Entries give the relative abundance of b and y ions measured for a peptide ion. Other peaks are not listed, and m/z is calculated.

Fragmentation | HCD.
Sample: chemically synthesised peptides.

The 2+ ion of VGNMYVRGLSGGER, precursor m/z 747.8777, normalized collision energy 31
136.074[501] "Imm-Y";157.097[805] "b2";175.119[9999] "y1";271.140[5473] "b3";304.162[394] "y2";361.183[455] "y3";402.181[1330] "b4";416.225[244] "y8++"
418.204[1293] "y4";465.759[393] "y9++";505.237[2395] "y5";539.279[232] "b10++";547.291[678] "y10++";565.244[1078] "b5";612.811[909] "y11++";618.321[873] "y6"
664.312[456] "b6";669.833[832] "y12++";675.342[7221] "y7";698.344[816] "y13++";820.413[2102] "b7";831.443[319] "y8";877.435[406] "b8";930.512[287] "y9"
990.519[1262] "b9";1077.551[2341] "b10";1134.572[612] "b11";1191.594[643] "b12";1320.636[5380] "b13";1338.658[1738] "y12"

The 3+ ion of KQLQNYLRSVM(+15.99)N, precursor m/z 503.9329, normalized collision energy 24
133.061[9564] "y1";249.655[220] "b4++";280.096[1705] "y2";306.677[317] "b5++";370.245[240] "b3";388.208[583] "b6++";522.801[936] "b8++";566.317[690] "b9++"
612.346[1498] "b5";615.851[5219] "b10++";622.298[1367] "y5";689.369[9999] "b11++";735.382[1610] "y6";775.410[886] "b6"

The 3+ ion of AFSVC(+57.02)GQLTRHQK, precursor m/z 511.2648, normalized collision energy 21
147.113[124] "y1";219.113[1396] "b2";306.145[324] "b3";405.213[86] "b4";484.275[266] "y8++";564.291[1412] "y9++";613.825[1153] "y10++";657.341[9999] "y11++"
730.875[487] "y12++"

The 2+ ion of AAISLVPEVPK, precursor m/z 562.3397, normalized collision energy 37
143.081[1976] "b2";147.113[702] "y1";244.166[9999] "y2";256.166[1109] "b3";285.168[289] "y5++";334.703[56] "y6++";343.198[1170] "b4";343.234[1831] "y3"
456.282[197] "b5";472.277[212] "y4";555.350[54] "b6";569.329[8651] "y5";668.398[2189] "y6";781.482[934] "y7";868.514[2602] "y8";981.598[188] "y9"
1052.635[20] "y10"

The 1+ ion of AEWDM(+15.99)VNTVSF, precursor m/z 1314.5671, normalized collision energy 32
201.087[1703] "b2";387.166[2344] "b3";502.193[5580] "b4";649.229[9999] "b5";748.297[5502] "b6";862.340[1479] "b7";963.388[2389] "b8"